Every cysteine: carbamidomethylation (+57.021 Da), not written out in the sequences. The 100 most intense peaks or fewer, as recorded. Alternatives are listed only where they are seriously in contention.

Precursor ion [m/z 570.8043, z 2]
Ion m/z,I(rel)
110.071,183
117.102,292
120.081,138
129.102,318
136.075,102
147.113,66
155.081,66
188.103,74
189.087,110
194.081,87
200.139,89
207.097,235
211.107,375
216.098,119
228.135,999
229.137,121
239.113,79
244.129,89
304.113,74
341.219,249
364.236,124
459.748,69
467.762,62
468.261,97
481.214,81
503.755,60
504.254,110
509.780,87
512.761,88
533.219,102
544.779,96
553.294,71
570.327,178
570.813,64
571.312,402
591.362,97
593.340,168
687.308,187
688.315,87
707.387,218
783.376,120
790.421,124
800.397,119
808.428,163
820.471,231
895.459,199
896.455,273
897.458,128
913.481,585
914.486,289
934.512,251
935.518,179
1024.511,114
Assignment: VQLLHTQNTS
Match confidence: 0.99
Lower-ranked matches: none close
Monoisotopic mass: 1139.5935 Da | Precursor mass error: +0.5 ppm | Cleavages seen: 6 of 9 | Neutral mass: 1139.594 Da | Cleavage: one end was not made by the enzyme | Stretches of unproven order: V1-Q2, T6-Q7, T9-S10
Interpreted peaks:
110.07,imm(H)
188.10,int. NT-CO
189.09,y2-H2O
200.14,a2
207.10,y2
211.11,b2-NH3
216.10,int. NT
228.14,b2
229.14,b2 iso1
239.11,int. HT
304.11,y3-NH3
341.22,b3
364.24,int. LLH
467.76,b8(2+)
481.21,int. HTQN
512.76,y9-NH3(2+)
533.22,y5-NH3
591.36,b5
687.31,y6
688.32,y6 iso1
783.38,y7-NH3
800.40,y7
820.47,b7
895.46,y8-H2O
896.46,y8-NH3
897.46,y8-NH3 iso1
913.48,y8
914.49,y8 iso1
934.51,b8
935.52,b8 iso1
1024.51,y9-NH3

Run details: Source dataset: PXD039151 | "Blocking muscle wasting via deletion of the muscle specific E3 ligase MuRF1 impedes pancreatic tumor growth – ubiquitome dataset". Sample source (organism): Mus musculus. Recorded for this sample: material: tibialis anterior muscle (pooled); extract: diGly (K-ε-GG) ubiquitin remnant peptide enrichment. Enzymatic digestion was performed using trypsin. Which instrument and fragmentation? Orbitrap Fusion Lumos and HCD.